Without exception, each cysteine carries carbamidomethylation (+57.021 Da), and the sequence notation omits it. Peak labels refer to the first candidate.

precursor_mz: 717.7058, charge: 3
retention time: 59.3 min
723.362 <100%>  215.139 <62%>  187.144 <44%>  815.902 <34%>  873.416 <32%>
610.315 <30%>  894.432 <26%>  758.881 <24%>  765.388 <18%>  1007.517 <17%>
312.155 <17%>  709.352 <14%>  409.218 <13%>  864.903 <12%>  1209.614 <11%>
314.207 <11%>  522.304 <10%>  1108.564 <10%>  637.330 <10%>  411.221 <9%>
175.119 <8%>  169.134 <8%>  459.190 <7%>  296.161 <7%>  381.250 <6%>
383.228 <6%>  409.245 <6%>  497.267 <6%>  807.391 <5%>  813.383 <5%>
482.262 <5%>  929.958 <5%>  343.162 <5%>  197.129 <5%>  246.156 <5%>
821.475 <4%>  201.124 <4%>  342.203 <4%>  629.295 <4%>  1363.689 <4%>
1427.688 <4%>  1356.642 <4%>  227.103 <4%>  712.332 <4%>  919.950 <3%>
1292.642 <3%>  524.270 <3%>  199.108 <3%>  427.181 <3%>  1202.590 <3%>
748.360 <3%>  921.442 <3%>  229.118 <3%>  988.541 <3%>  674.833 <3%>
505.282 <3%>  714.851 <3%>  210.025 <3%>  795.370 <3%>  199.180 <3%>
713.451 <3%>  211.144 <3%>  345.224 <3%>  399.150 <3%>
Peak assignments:
ion	m/z
y1	175.12
a2	187.14
b2-H2O	197.13
b2	215.14
y2	246.16
internal-PVD	312.16
b3	314.21
y3	409.22
internal-VPVD	411.22
internal-PVDVA	482.26
y4-NH3	505.28
y4	522.30
internal-PVDVAM(+15.99)	629.30
y5	637.33
y6-NH3	748.36
y6	765.39
y7	894.43
y8	1007.52
y9	1108.56
y10	1209.61
y11-CH4SO	1292.64
y11	1356.64
y12-CH4SO	1363.69
y12	1427.69
Likeliest peptide: TLVPVDVAM(+15.99)TTLEQDIYAR
Confidence in the match: almost certain
PTMs: oxidation on M9 | Error: +1.2 ppm | Matched intensity: 44% | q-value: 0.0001 | From protein: Ribonuclease E (rne, P72656) | Protein positions: 531-549 | Observed mass: 2150.096 Da

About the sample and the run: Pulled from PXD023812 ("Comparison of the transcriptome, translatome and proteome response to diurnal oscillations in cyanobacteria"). This one is from Synechocystis sp. PCC 6803 substr. GT-I. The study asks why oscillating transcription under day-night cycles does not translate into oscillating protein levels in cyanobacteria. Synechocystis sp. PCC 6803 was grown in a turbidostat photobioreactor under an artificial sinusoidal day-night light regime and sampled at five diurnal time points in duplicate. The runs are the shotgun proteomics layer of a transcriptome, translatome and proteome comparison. Sample conditions: strain: PCC 6803 substrain GT-I; material: cells; medium: BG-11; setting: turbidostat photobioreactor, artificial day-night light regime, 7% CO2. Peptides were produced with trypsin as the protease. How were the spectra acquired? On Q Exactive HF, using HCD.